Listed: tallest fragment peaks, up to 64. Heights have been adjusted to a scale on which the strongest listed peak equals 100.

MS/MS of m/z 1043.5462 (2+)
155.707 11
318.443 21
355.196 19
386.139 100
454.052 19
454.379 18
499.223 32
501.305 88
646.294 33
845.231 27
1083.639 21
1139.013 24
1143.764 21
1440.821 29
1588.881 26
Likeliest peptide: C[+39.9949]EILFEDLLLNEIPEKK (40%)
Precursor neutral mass: 2085.078 Da
Matched peaks:
b3	386.139
y4	501.305
b5	646.294
b4	499.223
y9	1083.639
internal PEK	355.196

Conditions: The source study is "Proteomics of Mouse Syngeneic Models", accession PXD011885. The specimen is from Mus musculus. Recorded for this sample: strain: RENCA; tumor type: renal cancer; extract: membrane-enriched fraction. Digestion: trypsin. These are HCD spectra acquired on Q Exactive.